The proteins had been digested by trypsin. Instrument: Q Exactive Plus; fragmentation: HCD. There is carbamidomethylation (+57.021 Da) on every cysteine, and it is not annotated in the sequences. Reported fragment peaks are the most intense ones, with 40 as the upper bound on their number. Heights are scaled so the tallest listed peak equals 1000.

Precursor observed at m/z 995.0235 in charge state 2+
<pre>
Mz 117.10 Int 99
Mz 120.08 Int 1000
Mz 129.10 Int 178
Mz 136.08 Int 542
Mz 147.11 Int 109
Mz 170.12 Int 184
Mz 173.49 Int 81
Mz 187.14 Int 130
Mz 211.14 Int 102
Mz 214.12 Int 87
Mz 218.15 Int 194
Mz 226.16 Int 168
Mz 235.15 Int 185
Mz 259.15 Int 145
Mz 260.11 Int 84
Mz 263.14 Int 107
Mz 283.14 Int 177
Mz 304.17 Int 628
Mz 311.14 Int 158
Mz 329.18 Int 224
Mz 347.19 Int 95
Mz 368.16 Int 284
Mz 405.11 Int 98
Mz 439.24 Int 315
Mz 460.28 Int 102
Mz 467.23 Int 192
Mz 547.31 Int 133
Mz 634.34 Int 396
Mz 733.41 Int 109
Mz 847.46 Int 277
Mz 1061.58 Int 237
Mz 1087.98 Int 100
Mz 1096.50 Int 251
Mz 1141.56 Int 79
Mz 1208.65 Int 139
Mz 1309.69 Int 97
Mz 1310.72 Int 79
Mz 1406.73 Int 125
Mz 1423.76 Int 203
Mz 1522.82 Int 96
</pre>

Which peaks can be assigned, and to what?
y1 147.11; y2 218.15; y3 347.19; y4 460.28; y5 547.31; y6 634.34; y7 733.41; y8 847.46; y9 1061.58; y10 1208.65; y11 1309.69; y12 1423.76; y13 1522.82; b3 304.17; b4 467.23; y3-H2O 329.18; y12-NH3 1406.73; a2 129.10; a4 439.24; internal VN 214.12; internal YV-CO 235.15; internal YV 263.14; internal FY-CO 283.14; internal FY 311.14; internal GFY 368.16; imm. F 120.08; imm. Y 136.08

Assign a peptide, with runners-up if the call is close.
{"VGFYVNTFK[+86.0368]NVSSLEAK": "90%"}

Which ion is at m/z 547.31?
m/z 547.31, ion y5, the last 5 residues (SLEAK), charge 1+.

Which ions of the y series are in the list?
y1, y2, y3, y4, y5, y6, y7, y8, y9, y10, y11, y12 and y13.

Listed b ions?
b3 and b4.